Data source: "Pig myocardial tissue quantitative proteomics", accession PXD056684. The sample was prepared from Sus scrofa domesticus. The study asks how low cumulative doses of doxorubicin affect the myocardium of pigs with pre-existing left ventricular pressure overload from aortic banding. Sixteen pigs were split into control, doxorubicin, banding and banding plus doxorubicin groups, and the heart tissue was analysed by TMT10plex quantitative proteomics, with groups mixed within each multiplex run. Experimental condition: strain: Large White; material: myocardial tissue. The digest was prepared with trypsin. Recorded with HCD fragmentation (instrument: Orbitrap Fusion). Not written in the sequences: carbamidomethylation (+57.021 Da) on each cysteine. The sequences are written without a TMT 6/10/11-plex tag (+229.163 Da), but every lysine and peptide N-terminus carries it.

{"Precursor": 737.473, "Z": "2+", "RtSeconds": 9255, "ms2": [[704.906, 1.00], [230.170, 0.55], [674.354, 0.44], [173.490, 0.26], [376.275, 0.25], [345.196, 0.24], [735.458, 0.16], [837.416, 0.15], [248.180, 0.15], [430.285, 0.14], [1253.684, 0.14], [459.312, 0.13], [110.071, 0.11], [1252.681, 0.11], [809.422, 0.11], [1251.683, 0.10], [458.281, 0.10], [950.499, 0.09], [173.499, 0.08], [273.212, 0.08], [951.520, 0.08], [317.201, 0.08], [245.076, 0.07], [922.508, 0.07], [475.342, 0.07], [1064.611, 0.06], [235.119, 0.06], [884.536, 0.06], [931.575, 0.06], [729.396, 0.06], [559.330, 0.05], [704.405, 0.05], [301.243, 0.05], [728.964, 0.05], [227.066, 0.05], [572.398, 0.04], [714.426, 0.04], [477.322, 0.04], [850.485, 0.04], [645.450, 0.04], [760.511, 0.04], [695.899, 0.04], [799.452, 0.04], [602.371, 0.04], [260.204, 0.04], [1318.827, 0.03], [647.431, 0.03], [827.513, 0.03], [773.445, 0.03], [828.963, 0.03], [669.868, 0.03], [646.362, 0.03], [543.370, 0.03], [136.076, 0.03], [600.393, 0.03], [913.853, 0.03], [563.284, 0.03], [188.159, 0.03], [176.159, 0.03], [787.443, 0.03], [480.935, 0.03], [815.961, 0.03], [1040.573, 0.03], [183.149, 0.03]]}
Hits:
1. SLLGNLGITK	secure, 99%
Formula: C61[13C]8H122N14[15N]2O18; Calculated mass: 1472.9332 Da
Labelled peaks:
230.17: whole tag
317.20: b1
376.28: y1
430.29: b2
459.31: y2-H2O
477.32: y2
543.37: b3
572.40: y3-H2O
600.39: b4
647.43: y4
714.43: b5
728.96: precursor-NH3++
760.51: y5
827.51: b6
884.54: b7
931.58: y7